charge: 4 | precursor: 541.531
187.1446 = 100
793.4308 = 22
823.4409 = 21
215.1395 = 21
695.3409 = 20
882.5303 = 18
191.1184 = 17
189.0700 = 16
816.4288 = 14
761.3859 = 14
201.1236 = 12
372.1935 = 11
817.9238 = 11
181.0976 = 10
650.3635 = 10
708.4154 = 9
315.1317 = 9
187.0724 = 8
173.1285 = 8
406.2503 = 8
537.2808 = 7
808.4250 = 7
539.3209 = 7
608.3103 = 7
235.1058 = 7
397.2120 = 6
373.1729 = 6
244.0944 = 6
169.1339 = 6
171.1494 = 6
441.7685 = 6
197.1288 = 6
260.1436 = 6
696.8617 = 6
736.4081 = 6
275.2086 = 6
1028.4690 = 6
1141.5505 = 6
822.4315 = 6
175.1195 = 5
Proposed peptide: TLADQLEGREELLSSDMKK (prob. 99%)
Modified residues: none
Elemental formula: C90H155N25O34S
Theoretical neutral mass: 2162.0889 Da
Share of listed intensity explained: 54%
Cleavages seen: 9 of 18
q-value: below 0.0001
Organism: Mus musculus
Fragment matches: 173.1285 -> LS-CO internal, 187.0724 -> AD internal, 187.1446 -> a2+, 197.1288 -> b2-H2O+, 201.1236 -> LS internal, 215.1395 -> b2+, 244.0944 -> DQ internal, 260.1436 -> MK internal, 275.2086 -> y2+, 315.1317 -> ADQ internal, 406.2503 -> y3+, 537.2808 -> prec-NH3++++, 608.3103 -> y5+, 695.3409 -> y6+, 696.8617 -> y12++, 761.3859 -> y13++, 808.4250 -> y7+, 817.9238 -> y14++

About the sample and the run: The biological source of the sample is Mus musculus. Enzymatic digestion was performed using trypsin. The measurements used Q Exactive Plus as the mass spectrometer and HCD for fragmentation.